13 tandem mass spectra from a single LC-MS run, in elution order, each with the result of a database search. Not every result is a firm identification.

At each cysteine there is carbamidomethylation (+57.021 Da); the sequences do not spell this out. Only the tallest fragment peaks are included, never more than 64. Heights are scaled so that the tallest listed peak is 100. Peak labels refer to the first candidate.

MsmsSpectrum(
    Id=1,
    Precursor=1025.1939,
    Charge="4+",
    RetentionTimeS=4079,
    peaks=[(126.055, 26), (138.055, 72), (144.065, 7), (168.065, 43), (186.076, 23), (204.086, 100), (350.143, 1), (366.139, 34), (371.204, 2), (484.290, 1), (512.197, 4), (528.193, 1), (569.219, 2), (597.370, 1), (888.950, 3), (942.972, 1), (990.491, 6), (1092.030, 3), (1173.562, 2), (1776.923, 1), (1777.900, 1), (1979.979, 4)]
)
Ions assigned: 371.20 y3 +HSK | 484.29 y4 +I | 597.37 y5 +I | 138.06 HexNAc fragment | 144.07 HexNAc fragment | 168.07 HexNAc-2H2O | 186.08 HexNAc-H2O | 204.09 HexNAc | 366.14 HexHexNAc | 512.20 HexHexNAcFuc | 528.19 Hex2HexNAc | 888.95 Y0++ | 990.49 Y1++ | 1092.03 Y2++ | 1776.92 Y0 | 1979.98 Y1
Peptide call: FTCNQTTDVIIIHSK plus an N-glycan near 2321 Da; its composition is open
Match probability: 90%

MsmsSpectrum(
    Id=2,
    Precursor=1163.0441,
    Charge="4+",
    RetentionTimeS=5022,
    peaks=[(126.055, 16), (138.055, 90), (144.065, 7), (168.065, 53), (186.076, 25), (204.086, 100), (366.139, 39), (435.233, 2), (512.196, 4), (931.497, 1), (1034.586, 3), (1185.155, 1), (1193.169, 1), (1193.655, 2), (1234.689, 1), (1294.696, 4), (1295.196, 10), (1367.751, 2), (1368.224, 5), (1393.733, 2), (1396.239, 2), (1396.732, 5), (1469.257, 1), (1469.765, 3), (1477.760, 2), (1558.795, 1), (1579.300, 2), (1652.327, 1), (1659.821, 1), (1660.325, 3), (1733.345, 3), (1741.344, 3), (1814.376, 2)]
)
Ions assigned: no ion series assigned
Peptide call: no reliable match

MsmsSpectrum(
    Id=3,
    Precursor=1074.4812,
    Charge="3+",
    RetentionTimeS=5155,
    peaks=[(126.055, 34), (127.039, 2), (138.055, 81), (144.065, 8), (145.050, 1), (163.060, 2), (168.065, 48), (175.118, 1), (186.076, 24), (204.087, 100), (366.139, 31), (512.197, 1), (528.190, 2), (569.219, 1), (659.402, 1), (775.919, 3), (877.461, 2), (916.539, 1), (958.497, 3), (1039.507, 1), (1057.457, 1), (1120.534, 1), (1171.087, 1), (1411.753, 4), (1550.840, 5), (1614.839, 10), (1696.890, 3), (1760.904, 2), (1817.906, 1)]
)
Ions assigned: no ion series assigned
Peptide call: no peptide assigned

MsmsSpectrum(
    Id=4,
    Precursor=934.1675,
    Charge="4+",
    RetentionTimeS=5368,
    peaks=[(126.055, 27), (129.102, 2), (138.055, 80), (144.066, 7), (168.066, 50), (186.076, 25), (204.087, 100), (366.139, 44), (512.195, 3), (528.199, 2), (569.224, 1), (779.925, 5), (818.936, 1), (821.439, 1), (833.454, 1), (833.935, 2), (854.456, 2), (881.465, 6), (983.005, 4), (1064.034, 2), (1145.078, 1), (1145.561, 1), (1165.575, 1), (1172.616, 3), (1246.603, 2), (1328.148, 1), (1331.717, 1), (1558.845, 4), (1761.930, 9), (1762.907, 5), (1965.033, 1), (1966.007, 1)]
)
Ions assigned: no ion series assigned
Peptide call: no confident match

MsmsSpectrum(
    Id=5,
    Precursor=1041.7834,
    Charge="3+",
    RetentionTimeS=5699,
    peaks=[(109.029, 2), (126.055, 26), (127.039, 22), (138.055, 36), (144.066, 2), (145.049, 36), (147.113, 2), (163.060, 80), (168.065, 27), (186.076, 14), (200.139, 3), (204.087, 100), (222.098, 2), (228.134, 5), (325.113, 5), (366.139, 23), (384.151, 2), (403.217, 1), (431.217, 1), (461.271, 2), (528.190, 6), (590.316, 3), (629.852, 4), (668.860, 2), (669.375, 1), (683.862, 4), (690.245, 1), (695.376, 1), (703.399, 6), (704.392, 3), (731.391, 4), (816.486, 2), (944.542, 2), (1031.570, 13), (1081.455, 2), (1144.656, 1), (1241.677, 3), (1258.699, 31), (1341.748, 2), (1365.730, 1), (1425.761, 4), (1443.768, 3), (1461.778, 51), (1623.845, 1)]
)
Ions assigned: 147.11 y1 +K | 461.27 y4 +NTV | 590.32 y5 +E | 703.40 y6 +L | 816.49 y7 +I | 944.54 y8 +Q | 1031.57 y9 +S | 1144.66 y10 +I | 228.13 b2 +NI | 200.14 a2 | 138.06 HexNAc fragment | 144.07 HexNAc fragment | 168.07 HexNAc-2H2O | 186.08 HexNAc-H2O | 204.09 HexNAc | 366.14 HexHexNAc | 528.19 Hex2HexNAc | 629.85 Y0++ | 731.39 Y1++ | 1258.70 Y0 | 1461.78 Y1
Peptide call: N(+1864.63)ISQILENTVK
Match probability: 90%
Error: +0.4 ppm | Protein: Meprin A subunit alpha (Mep1a, P28825) | Protein's organism: Mus musculus

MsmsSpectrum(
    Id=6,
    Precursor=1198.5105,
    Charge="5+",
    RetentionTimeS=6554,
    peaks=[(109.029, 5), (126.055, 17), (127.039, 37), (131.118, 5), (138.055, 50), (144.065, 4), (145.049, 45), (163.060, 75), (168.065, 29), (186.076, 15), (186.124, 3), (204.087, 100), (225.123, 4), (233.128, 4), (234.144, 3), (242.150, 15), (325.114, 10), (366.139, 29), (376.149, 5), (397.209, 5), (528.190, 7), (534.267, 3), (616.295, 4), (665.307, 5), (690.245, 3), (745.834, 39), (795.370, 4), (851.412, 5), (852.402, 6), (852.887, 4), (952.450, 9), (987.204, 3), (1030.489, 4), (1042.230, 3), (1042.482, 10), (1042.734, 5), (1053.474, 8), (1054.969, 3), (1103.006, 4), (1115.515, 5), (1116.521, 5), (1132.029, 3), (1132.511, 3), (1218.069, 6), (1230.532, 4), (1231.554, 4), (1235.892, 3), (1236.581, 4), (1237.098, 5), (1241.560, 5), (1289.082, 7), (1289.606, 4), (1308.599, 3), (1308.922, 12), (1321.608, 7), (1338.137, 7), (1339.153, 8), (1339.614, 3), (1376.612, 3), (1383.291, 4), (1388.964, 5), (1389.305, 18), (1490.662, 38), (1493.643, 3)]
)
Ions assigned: no ion series assigned
Peptide call: unassigned

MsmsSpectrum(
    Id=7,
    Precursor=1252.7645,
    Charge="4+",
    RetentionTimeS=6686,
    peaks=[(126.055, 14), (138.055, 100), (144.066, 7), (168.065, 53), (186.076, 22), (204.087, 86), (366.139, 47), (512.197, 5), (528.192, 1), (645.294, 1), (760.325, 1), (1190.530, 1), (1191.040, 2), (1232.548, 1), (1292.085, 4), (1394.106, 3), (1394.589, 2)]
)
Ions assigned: no ion series assigned
Peptide call: no reliable match

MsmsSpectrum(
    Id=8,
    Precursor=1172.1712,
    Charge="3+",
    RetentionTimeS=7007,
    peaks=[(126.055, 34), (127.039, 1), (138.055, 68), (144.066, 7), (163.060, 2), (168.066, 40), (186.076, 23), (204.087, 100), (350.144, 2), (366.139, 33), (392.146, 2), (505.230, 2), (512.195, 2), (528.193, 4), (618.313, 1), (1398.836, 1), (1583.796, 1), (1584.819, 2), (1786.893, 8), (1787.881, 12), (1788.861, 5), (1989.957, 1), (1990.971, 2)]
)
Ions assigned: 392.15 b3 +EDF | 505.23 b4 +L | 618.31 b5 +I | 138.06 HexNAc fragment | 144.07 HexNAc fragment | 168.07 HexNAc-2H2O | 186.08 HexNAc-H2O | 204.09 HexNAc | 366.14 HexHexNAc | 512.20 HexHexNAcFuc | 528.19 Hex2HexNAc | 1583.80 Y0 | 1786.89 Y1 | 1989.96 Y2 | 1787.88 Y1 isotope | 1990.97 Y2 isotope
Peptide call: EDFLIYSLN(+1930.69)NSLR
Match probability: 90%
Error: +0.1 ppm | Protein: Low-density lipoprotein receptor-related protein 2 (Lrp2, A2ARV4) | Protein's organism: Mus musculus

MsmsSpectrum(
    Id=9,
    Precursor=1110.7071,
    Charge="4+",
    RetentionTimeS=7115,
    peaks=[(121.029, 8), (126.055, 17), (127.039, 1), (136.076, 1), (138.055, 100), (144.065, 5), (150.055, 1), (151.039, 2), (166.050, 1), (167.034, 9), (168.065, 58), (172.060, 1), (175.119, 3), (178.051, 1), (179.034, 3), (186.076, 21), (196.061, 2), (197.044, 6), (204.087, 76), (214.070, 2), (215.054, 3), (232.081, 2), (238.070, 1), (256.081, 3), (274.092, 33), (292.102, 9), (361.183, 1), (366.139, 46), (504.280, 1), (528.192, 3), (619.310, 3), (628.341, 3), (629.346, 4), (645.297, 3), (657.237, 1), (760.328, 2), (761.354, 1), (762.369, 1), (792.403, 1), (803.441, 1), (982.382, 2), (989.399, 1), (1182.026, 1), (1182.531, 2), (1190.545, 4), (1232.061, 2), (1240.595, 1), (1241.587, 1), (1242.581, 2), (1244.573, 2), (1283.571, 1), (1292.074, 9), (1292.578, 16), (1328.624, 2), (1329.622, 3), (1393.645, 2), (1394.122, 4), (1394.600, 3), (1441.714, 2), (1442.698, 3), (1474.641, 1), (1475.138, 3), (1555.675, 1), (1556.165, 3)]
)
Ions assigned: 175.12 y1 +R | 645.30 y5 | 760.33 y6 +D | 989.40 y8 +ND | 504.28 b4 | 803.44 b6 +WL | 138.06 HexNAc fragment | 144.07 HexNAc fragment | 168.07 HexNAc-2H2O | 186.08 HexNAc-H2O | 204.09 HexNAc | 274.09 NeuAc-H2O | 292.10 NeuAc | 366.14 HexHexNAc | 528.19 Hex2HexNAc | 657.24 HexHexNAcNeuAc | 1190.55 Y0++ | 1292.07 Y1++ | 1474.64 Y3++ | 1555.68 Y4++ | 136.08 Imm-Y | 1292.58 Y1++ isotope | 1475.14 Y3++ isotope | 1556.17 Y4++ isotope
Peptide call: FKLDWLGNCSGLNDDSYGYR carrying about 2060 Da of N-glycan of unsettled composition
Match probability: 90%

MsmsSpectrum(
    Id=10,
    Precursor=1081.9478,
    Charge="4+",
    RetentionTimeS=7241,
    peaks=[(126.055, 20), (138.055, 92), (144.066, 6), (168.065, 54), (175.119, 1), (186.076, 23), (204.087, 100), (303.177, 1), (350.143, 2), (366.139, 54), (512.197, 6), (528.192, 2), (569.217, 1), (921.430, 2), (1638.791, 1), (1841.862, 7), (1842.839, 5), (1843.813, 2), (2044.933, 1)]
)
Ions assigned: no ion series assigned
Peptide call: unidentified

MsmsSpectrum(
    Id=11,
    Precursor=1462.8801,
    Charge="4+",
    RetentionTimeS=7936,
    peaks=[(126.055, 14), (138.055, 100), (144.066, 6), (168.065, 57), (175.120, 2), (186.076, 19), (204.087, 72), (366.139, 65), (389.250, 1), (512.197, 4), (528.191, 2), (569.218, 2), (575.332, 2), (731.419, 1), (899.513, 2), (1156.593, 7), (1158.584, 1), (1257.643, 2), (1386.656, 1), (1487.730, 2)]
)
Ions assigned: no ion series assigned
Peptide call: unknown

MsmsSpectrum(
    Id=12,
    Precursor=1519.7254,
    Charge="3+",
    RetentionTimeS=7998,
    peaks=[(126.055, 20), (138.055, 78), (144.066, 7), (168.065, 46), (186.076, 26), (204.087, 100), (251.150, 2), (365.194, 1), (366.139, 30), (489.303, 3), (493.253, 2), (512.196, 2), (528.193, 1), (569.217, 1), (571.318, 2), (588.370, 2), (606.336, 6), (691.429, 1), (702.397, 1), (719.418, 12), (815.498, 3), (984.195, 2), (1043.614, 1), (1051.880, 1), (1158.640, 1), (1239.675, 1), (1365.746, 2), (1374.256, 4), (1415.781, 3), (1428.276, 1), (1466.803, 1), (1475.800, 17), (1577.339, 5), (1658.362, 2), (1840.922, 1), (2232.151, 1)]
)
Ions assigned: 489.30 y5 | 588.37 y6 +V | 815.50 y8 +QV | 1043.61 y10 +ID | 1158.64 y11 +D | 1415.78 y13 +EK | 251.15 b2 +LH | 365.19 b3 +N | 493.25 b4 +Q | 606.34 b5 +L | 719.42 b6 +L | 702.40 b6-NH3 | 691.43 a6 | 138.06 HexNAc fragment | 144.07 HexNAc fragment | 168.07 HexNAc-2H2O | 186.08 HexNAc-H2O | 204.09 HexNAc | 366.14 HexHexNAc | 512.20 HexHexNAcFuc | 528.19 Hex2HexNAc | 984.20 Y1+++ | 1051.88 Y2+++ | 1374.26 Y0++ | 1475.80 Y1++ | 1577.34 Y2++ | 1658.36 Y3++
Peptide call: LHNQLLPN(+1809.67)TTTVEKDIDQVVTAGLK
Match probability: 90%
Error: +0.4 ppm | Protein: Glutathione hydrolase 1 proenzyme (Ggt1, Q60928) | Protein's organism: Mus musculus

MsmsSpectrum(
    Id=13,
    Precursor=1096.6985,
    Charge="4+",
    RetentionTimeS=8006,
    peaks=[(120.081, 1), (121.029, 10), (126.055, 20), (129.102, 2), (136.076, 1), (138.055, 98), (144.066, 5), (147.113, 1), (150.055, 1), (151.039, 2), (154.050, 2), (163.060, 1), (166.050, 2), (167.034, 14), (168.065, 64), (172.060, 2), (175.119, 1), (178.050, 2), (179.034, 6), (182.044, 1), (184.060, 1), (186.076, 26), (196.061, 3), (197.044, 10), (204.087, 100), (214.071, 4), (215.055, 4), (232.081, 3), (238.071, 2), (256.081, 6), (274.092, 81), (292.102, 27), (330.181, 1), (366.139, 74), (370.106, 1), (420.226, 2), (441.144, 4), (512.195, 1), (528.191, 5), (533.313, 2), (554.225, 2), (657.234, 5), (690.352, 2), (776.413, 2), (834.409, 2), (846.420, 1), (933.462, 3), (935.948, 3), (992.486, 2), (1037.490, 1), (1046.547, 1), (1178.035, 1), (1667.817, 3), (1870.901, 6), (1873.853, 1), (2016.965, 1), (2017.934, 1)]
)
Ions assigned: 147.11 y1 +K | 420.23 y3 +CI | 533.31 y4 +L | 776.41 y6 +GW | 992.49 y8 +SE | 129.10 y1-H2O | 330.18 b3-H2O | 138.06 HexNAc fragment | 144.07 HexNAc fragment | 168.07 HexNAc-2H2O | 186.08 HexNAc-H2O | 204.09 HexNAc | 274.09 NeuAc-H2O | 292.10 NeuAc | 366.14 HexHexNAc | 512.20 HexHexNAcFuc | 528.19 Hex2HexNAc | 657.23 HexHexNAcNeuAc | 834.41 Y0++ | 935.95 Y1++ | 1037.49 Y2++ | 1667.82 Y0 | 1870.90 Y1 | 2016.97 Y1+Fuc | 120.08 Imm-F
Peptide call: FSLVN(+2715.96)DSEGWLCIK
Match probability: 90%
Error: -0.0 ppm | Protein: Cadherin-16 (Cdh16, O88338) | Protein's organism: Mus musculus

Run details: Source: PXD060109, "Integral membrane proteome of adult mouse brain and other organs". The sample derives from Mus musculus. Recorded for this sample: genotype: wild type; material: kidney; extract: integral membrane fraction (carbonate-extracted); time: adult. Digestion: trypsin.